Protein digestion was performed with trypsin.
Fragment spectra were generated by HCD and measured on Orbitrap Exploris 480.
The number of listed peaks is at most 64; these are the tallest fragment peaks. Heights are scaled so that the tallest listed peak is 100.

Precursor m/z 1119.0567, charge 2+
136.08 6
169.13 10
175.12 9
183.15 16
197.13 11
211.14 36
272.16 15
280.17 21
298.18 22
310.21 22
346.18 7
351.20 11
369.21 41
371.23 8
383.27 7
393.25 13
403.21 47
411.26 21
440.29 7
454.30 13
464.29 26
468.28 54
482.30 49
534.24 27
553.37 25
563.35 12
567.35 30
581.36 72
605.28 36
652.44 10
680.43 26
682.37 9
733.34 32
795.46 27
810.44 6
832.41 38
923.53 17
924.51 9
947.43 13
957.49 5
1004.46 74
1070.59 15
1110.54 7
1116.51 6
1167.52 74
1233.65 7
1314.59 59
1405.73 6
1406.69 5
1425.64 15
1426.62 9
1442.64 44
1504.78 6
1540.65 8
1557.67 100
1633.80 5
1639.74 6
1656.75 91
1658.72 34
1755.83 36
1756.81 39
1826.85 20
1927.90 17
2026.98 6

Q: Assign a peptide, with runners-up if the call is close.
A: LPVTAVVDQFYGDVQAMGGNR - very high

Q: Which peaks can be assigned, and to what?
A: 1557.67: y(14), 1656.75: y(15), 1004.46: y(10), 1167.52: y(11), 581.36: b(6), 1314.59: y(12), 468.28: PVTAV internal, 482.30: b(5), 403.21: y(4), 1442.64: y(13), 369.21: PVTA internal, 832.41: y(8), 605.28: y(6), 211.14: b(2), 1755.83: y(16), 733.34: y(7), 567.35: PVTAVV internal, 795.46: b(8), 534.24: y(5), 680.43: b(7), 464.29: b(5)-H2O, 553.37: a(6), 298.18: PVT internal, 310.21: b(3), 411.26: b(4), 280.17: PVT-H2O internal, 1826.85: y(17), 923.53: b(9), 1927.90: y(18), 183.15: a(2), 1070.59: b(10), 272.16: VTA internal, 947.43: y(9), 393.25: b(4)-H2O, 454.30: a(5), 563.35: b(6)-H2O, 197.13: PV internal, 652.44: a(7), 169.13: PV-CO internal, 175.12: y(1), 371.23: VTAV internal, 1540.65: y(14)-NH3, 346.18: y(3), 383.27: a(4), 1110.54: precursor-NH3(2+), 1233.65: b(11), 1504.78: b(14), 2026.98: y(19), 136.08: Imm-Y